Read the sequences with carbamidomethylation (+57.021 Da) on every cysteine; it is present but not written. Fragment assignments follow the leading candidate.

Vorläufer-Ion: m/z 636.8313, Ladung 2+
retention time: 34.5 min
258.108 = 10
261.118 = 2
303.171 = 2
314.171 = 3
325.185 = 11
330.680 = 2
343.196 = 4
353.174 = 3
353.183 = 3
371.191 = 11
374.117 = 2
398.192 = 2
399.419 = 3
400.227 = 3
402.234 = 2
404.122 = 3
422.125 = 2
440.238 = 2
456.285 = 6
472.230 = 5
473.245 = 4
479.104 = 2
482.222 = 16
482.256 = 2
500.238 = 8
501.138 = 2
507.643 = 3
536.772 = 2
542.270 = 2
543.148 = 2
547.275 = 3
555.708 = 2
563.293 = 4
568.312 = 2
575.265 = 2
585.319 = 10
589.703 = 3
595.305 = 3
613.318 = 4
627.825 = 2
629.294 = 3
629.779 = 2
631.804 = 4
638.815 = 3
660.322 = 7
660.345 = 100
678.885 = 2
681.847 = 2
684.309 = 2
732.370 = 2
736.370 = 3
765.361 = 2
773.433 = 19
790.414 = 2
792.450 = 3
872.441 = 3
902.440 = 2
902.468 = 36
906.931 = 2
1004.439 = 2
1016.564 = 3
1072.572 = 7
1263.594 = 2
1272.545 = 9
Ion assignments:
y(3) +PQR 400.227
y(4) +Y 563.293
y(5) +P 660.345
y(5)++ 330.680
y(6) +I 773.433
y(7) +E 902.468
y(9) +GI 1072.572
b(3) +EAG 258.108
b(4) +I 371.191
b(5) +E 500.238
b(6) +I 613.318
b(4)-H2O 353.183
b(5)-H2O 482.222
b(6)-H2O 595.305
a(4) 343.196
a(6) 585.319
precursor-H2O++ 627.825
Sequences that fit:
- EAGIEIPYPQR: 99%
Mods: none
Formula: C57H89N15O18
Theoretical neutral mass: 1271.6510 Da
Mass error: -2.3 ppm
Explained intensity: 64%
Bonds covered: 7 of 10
From protein: Small-conductance mechanosensitive channel (CCNA_03095, A0A0H3CBE1)
Taxon: Caulobacter vibrioides

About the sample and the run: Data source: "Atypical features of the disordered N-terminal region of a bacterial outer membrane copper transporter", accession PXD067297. The sample was obtained from Caulobacter vibrioides NA1000. Recorded for this sample: strain: NA1000; medium: PYE. The peptides result from digestion with trypsin. Spectrometer: timsTOF Pro.